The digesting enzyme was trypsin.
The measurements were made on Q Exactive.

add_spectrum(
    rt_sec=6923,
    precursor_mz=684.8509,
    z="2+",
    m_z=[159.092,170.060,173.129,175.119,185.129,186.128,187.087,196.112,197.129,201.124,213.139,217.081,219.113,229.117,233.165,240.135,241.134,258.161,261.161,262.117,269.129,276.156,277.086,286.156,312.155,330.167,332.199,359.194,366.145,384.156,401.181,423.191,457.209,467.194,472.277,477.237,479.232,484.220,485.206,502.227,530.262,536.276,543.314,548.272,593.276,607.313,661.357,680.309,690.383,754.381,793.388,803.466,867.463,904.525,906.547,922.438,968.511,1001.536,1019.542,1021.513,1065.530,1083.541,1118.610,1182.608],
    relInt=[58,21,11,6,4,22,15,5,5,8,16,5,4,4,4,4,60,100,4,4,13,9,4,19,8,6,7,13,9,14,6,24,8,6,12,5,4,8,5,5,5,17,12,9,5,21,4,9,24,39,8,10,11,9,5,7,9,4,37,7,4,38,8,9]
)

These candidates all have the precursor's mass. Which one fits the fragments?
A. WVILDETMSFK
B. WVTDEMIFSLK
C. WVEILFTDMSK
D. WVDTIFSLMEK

Answer D: WVDTIFSLMEK.

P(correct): 0.99
Fragment annotation:
- 159.092: W immonium
- 258.161: a2
- 276.156: y2
- 286.156: b2
- 312.155: internal DTI-H2O
- 330.167: internal DTI
- 401.181: b3
- 477.237: internal DTIF
- 479.232: internal FSLM
- 484.220: b4-H2O
- 502.227: b4
- 607.313: y5
- 754.381: y6
- 867.463: y7
- 968.511: y8
- 1065.530: y9-H2O
- 1083.541: y9
- 1182.608: y10